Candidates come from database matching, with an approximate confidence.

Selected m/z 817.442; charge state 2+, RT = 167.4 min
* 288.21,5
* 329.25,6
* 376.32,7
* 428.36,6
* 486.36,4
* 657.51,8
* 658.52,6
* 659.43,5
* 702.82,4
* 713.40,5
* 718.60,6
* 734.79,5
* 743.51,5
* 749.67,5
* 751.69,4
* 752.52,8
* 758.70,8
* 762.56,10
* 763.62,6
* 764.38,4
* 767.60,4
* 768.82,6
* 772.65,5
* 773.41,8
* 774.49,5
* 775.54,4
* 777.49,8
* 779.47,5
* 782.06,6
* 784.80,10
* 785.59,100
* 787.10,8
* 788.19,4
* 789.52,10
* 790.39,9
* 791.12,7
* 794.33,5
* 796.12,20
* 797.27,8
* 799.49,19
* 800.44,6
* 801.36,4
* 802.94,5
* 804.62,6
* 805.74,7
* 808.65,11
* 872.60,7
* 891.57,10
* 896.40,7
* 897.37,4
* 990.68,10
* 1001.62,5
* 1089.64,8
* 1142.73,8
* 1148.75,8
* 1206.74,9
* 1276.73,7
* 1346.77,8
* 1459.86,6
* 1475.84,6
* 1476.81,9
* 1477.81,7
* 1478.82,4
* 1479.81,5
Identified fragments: 288.21 y_2, 743.51 y_6, 872.60 y_7, 1001.62 y_8, 1148.75 y_9, 1276.73 y_10, 486.36 b_2, 762.56 b_4, 891.57 b_5, 990.68 b_6, 1089.64 b_7, 1346.77 b_9, 1459.86 b_10, 808.65 precursor-H2O++, 763.62 b_4 isotope
Proposed sequence: [TMT6plex]-QQFEEVVQELR
Estimated confidence: 0.99
Monoisotopic mass: 1632.8674 Da; Matched intensity: 20%; Bond coverage: 9 of 10; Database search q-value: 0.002; Source protein: Pleckstrin homology domain-containing family D member 1 (Plekhd1, B2RPU2); Position in protein: 199-209; Protein's organism: Mus musculus

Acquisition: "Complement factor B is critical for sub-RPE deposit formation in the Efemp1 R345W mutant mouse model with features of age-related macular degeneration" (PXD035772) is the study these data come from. Organism of origin: Mus musculus. Proteins were digested with trypsin. Precursors were fragmented using CID; instrument: Orbitrap Fusion Lumos. Low-resolution MS/MS; allow 0.5 m/z on fragment masses.